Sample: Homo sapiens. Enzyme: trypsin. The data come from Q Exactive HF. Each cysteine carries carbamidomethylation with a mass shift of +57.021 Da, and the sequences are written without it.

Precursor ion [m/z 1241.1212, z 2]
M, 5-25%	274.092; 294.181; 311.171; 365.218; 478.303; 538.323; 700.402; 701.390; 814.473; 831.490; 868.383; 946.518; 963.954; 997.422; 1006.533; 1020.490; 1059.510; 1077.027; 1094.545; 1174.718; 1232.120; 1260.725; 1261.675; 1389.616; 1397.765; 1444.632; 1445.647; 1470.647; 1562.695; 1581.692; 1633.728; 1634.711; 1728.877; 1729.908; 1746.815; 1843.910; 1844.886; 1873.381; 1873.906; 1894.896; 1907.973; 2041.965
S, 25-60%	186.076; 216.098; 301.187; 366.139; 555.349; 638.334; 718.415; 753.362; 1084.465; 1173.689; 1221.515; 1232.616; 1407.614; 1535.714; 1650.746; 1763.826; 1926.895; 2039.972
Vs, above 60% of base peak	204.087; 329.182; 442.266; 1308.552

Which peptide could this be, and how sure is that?
1. NTLIIYLDKVSHSEDDCLAFK (0.99)

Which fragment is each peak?
442.266 = b4; 329.182 = b3; 1308.552 = y11; 1232.616 = prec-NH3 2+; 1926.895 = y16; 638.334 = y5; 1650.746 = y14; 216.098 = b2; 555.349 = b5; 1407.614 = y12; 1535.714 = y13; 2039.972 = y17; 1084.465 = y9; 1173.689 = b10; 753.362 = y6; 1763.826 = y15; 1221.515 = y10; 301.187 = a3; 718.415 = b6; 1232.120 = prec-H2O 2+; 1843.910 = b16; 365.218 = y3; 294.181 = y2; 1633.728 = y14-NH3; 311.171 = b3-H2O; 701.390 = b6-NH3; 1746.815 = y15-NH3; 1728.877 = b15; 1094.545 = b19 2+; 1260.725 = b11; 478.303 = y4; 963.954 = y16 2+; 700.402 = b6-H2O; 868.383 = y7; 1397.765 = b12; 1020.490 = y17 2+; 1077.027 = y18 2+; 814.473 = b7-NH3; 831.490 = b7; 538.323 = b5-NH3; 1389.616 = y12-H2O; 997.422 = y8; 946.518 = b8